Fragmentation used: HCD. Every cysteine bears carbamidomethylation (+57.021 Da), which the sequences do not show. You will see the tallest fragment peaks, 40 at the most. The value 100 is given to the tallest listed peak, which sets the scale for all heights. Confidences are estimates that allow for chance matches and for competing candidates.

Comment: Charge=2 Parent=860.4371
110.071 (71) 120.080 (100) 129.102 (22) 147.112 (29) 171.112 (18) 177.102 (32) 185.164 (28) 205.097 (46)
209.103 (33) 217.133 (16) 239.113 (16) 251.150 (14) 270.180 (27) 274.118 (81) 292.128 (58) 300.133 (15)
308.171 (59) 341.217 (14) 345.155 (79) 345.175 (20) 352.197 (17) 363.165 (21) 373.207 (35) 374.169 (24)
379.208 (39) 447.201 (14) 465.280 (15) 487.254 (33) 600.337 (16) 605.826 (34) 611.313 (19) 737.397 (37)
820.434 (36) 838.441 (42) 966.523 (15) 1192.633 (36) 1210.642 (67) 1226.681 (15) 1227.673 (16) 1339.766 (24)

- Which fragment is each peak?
  110.07 H immonium; 120.08 F immonium; 129.10 y1-H2O; 147.11 y1; 177.10 a2; 205.10 b2; 239.11 int HT; 251.15 int LH; 274.12 b3-H2O; 292.13 b3; 345.16 b4-H2O; 352.20 int LHT; 363.17 b4; 373.21 y3; 374.17 int PFE; 465.28 int LLHT; 487.25 int PFEL; 600.34 int PFELL; 605.83 y10++; 611.31 y5; 737.40 int PFELLH; 966.52 y8; 1192.63 y10-H2O; 1210.64 y10

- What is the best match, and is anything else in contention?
  * GFSAFPFELLHTPEK	near certain

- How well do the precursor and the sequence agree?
  Error in ppm: -4.2 (calculated m/z 860.4407).

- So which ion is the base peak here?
  The annotation at m/z 120.080 is F immonium, which stands for the immonium ion of phenylalanine.

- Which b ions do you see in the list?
  b2, b3 and b4.

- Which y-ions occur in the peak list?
  y1, y3, y5, y8 and y10.